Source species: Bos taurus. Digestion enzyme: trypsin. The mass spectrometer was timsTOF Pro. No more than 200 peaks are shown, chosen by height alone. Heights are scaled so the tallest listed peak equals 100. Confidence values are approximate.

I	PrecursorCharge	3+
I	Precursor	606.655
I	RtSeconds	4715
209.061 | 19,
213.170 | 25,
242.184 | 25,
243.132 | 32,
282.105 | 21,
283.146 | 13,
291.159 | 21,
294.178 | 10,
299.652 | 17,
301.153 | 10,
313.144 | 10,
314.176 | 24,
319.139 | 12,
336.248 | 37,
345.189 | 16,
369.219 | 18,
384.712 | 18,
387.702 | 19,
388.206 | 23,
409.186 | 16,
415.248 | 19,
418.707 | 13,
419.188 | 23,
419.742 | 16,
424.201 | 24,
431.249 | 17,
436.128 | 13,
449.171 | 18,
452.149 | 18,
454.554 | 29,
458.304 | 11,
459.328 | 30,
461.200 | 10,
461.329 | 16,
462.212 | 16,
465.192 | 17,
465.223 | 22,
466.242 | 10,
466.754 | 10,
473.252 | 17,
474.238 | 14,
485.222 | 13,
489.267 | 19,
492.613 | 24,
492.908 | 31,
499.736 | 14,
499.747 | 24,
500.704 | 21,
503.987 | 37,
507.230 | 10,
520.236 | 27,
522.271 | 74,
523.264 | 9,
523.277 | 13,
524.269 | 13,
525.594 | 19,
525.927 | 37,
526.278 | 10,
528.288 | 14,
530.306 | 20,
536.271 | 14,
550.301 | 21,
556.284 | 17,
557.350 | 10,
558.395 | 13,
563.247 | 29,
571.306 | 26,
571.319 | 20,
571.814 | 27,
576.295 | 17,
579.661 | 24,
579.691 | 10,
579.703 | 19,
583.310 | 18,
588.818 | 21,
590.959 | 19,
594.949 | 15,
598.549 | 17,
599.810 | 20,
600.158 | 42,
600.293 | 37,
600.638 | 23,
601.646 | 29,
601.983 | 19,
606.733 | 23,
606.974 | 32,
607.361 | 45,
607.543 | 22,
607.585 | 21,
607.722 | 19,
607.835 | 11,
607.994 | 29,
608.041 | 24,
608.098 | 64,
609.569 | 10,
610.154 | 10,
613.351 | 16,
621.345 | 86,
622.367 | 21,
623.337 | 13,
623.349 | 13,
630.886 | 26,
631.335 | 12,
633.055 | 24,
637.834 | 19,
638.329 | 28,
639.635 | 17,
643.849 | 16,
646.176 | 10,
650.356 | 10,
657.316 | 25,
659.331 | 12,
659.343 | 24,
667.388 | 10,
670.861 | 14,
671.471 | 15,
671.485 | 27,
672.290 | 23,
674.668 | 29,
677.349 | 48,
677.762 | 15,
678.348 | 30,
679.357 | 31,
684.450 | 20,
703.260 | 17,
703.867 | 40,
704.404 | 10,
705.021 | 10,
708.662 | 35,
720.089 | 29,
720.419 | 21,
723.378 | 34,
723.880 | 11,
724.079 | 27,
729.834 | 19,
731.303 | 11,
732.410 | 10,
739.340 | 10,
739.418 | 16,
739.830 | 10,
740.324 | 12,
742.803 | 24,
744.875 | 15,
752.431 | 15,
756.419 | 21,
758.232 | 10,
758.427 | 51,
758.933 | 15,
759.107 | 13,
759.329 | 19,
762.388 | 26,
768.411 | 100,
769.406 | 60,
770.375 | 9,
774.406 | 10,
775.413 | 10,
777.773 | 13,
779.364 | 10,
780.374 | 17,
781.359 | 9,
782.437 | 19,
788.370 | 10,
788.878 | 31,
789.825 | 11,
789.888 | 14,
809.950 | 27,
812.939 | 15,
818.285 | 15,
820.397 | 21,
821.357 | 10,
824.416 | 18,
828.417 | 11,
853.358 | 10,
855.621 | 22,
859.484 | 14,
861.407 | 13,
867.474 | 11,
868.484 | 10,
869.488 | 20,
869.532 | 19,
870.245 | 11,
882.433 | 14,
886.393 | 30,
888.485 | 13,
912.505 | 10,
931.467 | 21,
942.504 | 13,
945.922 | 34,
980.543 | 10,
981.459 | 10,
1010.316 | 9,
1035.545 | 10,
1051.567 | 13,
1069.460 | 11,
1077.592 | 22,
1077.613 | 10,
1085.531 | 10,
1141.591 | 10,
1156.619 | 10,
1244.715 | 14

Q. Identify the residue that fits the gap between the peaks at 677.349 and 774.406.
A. The gap amounts to 97.057; the matching residue is proline (P) at residue mass 97.053.

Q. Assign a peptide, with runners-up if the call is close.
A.
#1 IVTTDFPLYFVIM(+15.99)SR (0.99)

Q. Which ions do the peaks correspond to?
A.
* 409.186 = y3 +M(+15.99)SR
* 522.271 = y4 +I
* 621.345 = y5 +V
* 768.411 = y6 +F
* 384.712 = y6²⁺
* 931.467 = y7 +Y
* 466.242 = y7²⁺
* 1141.591 = y9 +PL
* 571.306 = y9²⁺
* 415.248 = b4
* 677.349 = b6 +DF
* 774.406 = b7 +P
* 345.189 = y3-CH4SO
* 704.404 = y6-CH4SO
* 867.474 = y7-CH4SO
* 1077.613 = y9-CH4SO
* 659.343 = b6-H2O
* 869.488 = b8-H2O
* 523.277 = y4 M+1
* 678.348 = b6 M+1
* 868.484 = y7-CH4SO M+1

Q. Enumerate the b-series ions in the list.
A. b4, b6 and b7.